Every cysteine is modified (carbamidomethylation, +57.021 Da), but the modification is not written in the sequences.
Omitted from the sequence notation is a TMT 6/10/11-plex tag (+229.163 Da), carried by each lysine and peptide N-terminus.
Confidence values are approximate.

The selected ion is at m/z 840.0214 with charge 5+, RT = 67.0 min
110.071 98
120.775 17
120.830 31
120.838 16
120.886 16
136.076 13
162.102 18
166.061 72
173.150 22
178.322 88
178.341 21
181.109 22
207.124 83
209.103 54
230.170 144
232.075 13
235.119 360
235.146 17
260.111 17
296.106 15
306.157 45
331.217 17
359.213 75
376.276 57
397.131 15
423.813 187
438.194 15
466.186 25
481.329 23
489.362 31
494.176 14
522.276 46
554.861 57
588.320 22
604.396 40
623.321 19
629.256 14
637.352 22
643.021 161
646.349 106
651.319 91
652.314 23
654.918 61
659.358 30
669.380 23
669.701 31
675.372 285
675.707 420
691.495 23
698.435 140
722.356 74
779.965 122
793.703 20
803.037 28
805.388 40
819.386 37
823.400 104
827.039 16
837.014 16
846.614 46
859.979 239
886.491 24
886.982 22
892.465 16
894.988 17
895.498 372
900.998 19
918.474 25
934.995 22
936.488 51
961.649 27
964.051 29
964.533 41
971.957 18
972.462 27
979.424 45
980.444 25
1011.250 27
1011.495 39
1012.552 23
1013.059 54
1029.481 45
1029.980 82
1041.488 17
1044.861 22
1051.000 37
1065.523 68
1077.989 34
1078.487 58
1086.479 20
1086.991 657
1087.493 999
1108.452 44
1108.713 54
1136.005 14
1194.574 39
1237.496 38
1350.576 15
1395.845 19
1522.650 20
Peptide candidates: {"EYEATLEECCAKDDPHACYSTVFDKLK": "99%"}
PTMs: only the fixed ones
Elemental formula: C172[13C]16H291N39[15N]4O58S3
Monoisotopic mass: 4195.0723 Da
Precursor error: -0.4 ppm
Cleavages seen: 22 of 26
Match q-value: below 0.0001
Source protein: Albumin (ALB, P02769)
Protein's organism: Bos taurus
Measured neutral mass: 4195.071 Da
Order not shown by the fragments: C9-D13
Peak labels: b14(2+) 13C 1087.493, b14(2+) 1086.991, y13(3+) 13C 675.707, y11(2+) 895.498, internal PH 235.119, y13(3+) 675.372, y10(2+) 859.979, y3(2+) 423.813, y12(3+) 643.021, cleaved tag 230.170, y8(2+) 698.435, y9(2+) 779.965, b5 823.400, immonium H 110.071, b3 651.319, internal PH-CO 207.124, b13(2+) 13C 1029.980, b1 359.213, b4 722.356, b7 1065.523, y7(2+) 654.918, b14-NH3(2+) 1078.487, y1 376.276, y5(2+) 554.861, y5 1108.713, internal HA 209.103, y13(2+) 13C 1013.059, b6 936.488, b2 522.276, y3 846.614, internal PHA 306.157, b13(2+) 1029.481, y6(2+) 604.396, b5-H2O 805.388, b8 1194.574, b14-H2O(2+) 1077.989, y2 489.362, internal AKDD 659.358, b16(3+) 803.037, y4 961.649, internal PHAC 466.186, b6-H2O 918.474, y11-H2O(2+) 886.491, y13(2+) 1012.552, y4(2+) 481.329, internal KDD 588.320, y11-NH3(2+) 886.982, internal HA-CO 181.109, a3 623.321, a1 331.217, internal CA 232.075, immonium Y 136.076

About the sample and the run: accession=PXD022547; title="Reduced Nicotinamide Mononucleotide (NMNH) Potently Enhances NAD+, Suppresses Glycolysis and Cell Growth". The sample was sourced from Homo sapiens. The sample: material: cultured cells. Protein digestion was performed with trypsin. Tandem mass spectra were obtained on Orbitrap Fusion Lumos by means of HCD fragmentation.